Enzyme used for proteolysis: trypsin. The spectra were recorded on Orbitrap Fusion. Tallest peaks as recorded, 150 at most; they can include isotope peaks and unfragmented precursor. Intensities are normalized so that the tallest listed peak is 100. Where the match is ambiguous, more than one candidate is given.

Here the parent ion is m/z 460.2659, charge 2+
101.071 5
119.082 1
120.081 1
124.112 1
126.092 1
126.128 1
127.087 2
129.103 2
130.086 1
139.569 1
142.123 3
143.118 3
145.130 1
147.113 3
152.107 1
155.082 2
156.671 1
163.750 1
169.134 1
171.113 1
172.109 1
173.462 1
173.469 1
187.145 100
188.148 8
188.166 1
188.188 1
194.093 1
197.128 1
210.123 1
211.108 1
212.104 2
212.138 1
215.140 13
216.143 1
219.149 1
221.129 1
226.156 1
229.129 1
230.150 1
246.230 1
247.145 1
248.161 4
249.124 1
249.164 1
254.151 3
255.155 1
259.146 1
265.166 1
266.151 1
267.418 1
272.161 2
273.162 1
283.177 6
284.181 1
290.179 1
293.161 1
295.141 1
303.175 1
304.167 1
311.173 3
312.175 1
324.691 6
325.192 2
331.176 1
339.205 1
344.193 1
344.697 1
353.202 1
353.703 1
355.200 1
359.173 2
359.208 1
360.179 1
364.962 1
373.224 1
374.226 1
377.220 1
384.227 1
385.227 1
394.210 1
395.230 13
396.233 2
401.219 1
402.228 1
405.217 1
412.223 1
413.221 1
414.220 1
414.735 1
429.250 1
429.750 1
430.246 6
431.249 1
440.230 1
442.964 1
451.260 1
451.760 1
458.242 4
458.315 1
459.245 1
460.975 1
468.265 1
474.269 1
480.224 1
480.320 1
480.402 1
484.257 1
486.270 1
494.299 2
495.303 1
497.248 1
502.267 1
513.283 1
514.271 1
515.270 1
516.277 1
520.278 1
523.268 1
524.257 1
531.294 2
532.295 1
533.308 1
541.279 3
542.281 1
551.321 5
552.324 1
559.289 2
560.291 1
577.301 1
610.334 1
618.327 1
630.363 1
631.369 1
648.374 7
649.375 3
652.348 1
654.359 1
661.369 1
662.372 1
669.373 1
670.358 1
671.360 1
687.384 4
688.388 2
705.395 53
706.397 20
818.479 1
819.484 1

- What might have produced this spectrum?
  TIGPGVFTK 99%

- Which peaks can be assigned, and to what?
  120.08 -> imm(F), 127.09 -> int(GP-CO), 129.10 -> y1-H2O, 130.09 -> y1-NH3, 143.12 -> int(IG-CO), 147.11 -> y1, 155.08 -> int(GP), 171.11 -> int(IG), 187.15 -> a2, 188.15 -> a2 isotope, 197.13 -> b2-H2O, 212.10 -> int(GPG), 215.14 -> b2, 216.14 -> b2 isotope, 219.15 -> int(VF-CO), 221.13 -> int(FT-CO), 230.15 -> y2-H2O, 247.15 -> int(VF), 248.16 -> y2, 249.12 -> int(FT), 249.16 -> y2 isotope, 254.15 -> b3-H2O, 255.16 -> b3-H2O isotope, 272.16 -> b3, 273.16 -> b3 isotope, 304.17 -> int(GVF), 311.17 -> int(GPGV), 312.18 -> int(GPGV) isotope, 324.69 -> y6++, 325.19 -> int(IGPG), 344.19 -> y7-H2O++, 344.70 -> y7-H2O++ isotope, 353.20 -> y7++, 353.70 -> y7++ isotope, 377.22 -> y3-H2O, 395.23 -> y3, 396.23 -> y3 isotope, 401.22 -> int(PGVF), 402.23 -> int(PGVF) isotope, 405.22 -> int(GVFT), 451.26 -> precursor-H2O++, 451.76 -> precursor-H2O++ isotope, 494.30 -> y4, 495.30 -> y4 isotope, 502.27 -> int(PGVFT), 533.31 -> y5-H2O, 551.32 -> y5, 552.32 -> y5 isotope, 630.36 -> y6-H2O, 631.37 -> y6-H2O isotope, 648.37 -> y6, 649.38 -> y6 isotope, 654.36 -> b7-H2O, 687.38 -> y7-H2O, 688.39 -> y7-H2O isotope, 705.40 -> y7, 706.40 -> y7 isotope, 818.48 -> y8, 819.48 -> y8 isotope

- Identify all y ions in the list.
  y1, y2, y3, y4, y5, y6, y7 and y8.

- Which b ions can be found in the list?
  b2 and b3.